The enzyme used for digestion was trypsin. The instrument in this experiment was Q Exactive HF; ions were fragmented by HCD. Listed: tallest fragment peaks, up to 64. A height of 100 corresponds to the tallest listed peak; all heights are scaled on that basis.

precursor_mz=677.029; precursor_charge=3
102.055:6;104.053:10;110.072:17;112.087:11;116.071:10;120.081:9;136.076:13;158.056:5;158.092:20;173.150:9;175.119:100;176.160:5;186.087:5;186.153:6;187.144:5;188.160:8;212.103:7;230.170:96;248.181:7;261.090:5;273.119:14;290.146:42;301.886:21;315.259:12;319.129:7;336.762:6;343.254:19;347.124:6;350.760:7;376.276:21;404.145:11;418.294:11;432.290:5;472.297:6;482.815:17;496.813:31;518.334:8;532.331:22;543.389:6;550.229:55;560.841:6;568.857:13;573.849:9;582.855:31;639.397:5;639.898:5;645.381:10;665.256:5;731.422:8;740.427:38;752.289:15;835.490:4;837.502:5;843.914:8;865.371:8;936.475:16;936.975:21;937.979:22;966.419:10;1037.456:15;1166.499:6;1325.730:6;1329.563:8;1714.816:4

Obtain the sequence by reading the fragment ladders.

The precursor appears at m/z 677.029 with charge 3+; its neutral mass is 2028.065 Da.

y series, read from the C-terminus, beginning at water plus a proton (19.018):
y1 175.119: +156.101 = R
y2 290.146: +115.027 = D
y4 550.229: +260.083 = possibly E + M (order not shown)
y5 665.256: +115.027 = D
y6 752.289: +87.033 = S
y7 865.371: +113.082 = L/I
y8 966.419: +101.048 = T
y9 1037.456: +71.037 = A
y10 1166.499: +129.043 = E
y11 1329.563: +163.064 = Y
MH+ exceeds the last y ion by 699.51, corresponding to possibly K(+229.16) + L/I, after taking off the terminal +229.16 (order not shown)

These singly charged ions give only part of the sequence: [699.51 Da]YEATLSD[260.083 Da]DR. Each L may be isoleucine.

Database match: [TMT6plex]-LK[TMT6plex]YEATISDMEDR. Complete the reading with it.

699.51: [TMT6plex]-LK[TMT6plex], 699.505 by calculation
260.083: ME, 260.083 by calculation
Total: 2028.060 Da calculated, 2028.065 Da from the precursor.

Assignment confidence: confident
Annotated peaks: Imm-E (102.055), Imm-M (104.053), Imm-R-NH3 (112.087), Imm-Y (136.076), y1-NH3 (158.092), y1 (175.119), intact tag (230.170), int. ME (261.090), y2-NH3 (273.119), y2 (290.146), a1 (315.259), b1 (343.254), b2++ (350.760), b3++ (432.290), b4++ (496.813), b5++ (532.331), y4 (550.229), b6-H2O++ (573.849), b6++ (582.855), b7++ (639.397), b7++ isotope (639.898), y5 (665.256), b9-H2O++ (731.422), b9++ (740.427), y6 (752.289), y12++ (843.914), y7 (865.371), y8 (966.419), y9 (1037.456), y10 (1166.499), y11 (1329.563)